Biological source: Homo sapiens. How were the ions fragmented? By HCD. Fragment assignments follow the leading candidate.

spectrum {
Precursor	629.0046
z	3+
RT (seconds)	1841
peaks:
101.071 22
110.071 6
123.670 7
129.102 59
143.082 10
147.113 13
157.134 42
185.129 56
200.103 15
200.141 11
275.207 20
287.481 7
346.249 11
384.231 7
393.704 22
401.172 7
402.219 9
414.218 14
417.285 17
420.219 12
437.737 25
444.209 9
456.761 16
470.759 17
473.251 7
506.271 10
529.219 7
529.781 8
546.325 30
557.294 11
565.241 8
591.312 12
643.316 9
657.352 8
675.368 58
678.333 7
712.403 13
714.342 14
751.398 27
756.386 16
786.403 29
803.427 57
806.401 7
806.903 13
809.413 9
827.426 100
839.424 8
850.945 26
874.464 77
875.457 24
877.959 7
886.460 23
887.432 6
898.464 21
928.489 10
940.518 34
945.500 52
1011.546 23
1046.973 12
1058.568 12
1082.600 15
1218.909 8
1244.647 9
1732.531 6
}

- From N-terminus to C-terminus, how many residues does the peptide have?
  18 residues in total.

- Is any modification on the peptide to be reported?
  Modifications to report: none.

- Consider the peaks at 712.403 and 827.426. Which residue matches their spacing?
  The gap comes to 115.023. The residue that fits is aspartate (D), residue mass 115.027.

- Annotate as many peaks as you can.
  147.113 y1 | 275.207 y2 | 346.249 y3 | 417.285 y4 | 546.325 y5 | 675.368 y6 | 803.427 y7 | 402.219 y7 2+ | 874.464 y8 | 437.737 y8 2+ | 945.500 y9 | 473.251 y9 2+ | 1058.568 y10 | 1244.647 y12 | 751.398 y14 2+ | 850.945 y16 2+ | 886.460 y17 2+ | 591.312 y17 3+ | 185.129 b2 | 384.231 b4 | 712.403 b7 | 827.426 b8 | 414.218 b8 2+ | 940.518 b9 | 470.759 b9 2+ | 1011.546 b10 | 506.271 b10 2+ | 1082.600 b11 | 129.102 y1-H2O | 657.352 y6-H2O | 786.403 y7-NH3 | 393.704 y7-NH3 2+ | 928.489 y9-NH3 | 678.333 y13-H2O 2+ | 806.903 y15-NH3 2+ | 877.959 y17-NH3 2+ | 809.413 b8-H2O | 157.134 a2 | 143.082 int AA | 200.103 int AQ | 200.141 int AK | 444.209 int KEAD | 101.071 imm. Q

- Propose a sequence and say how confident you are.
  LAAQKEADLAAQEEAAKK - secure, 99%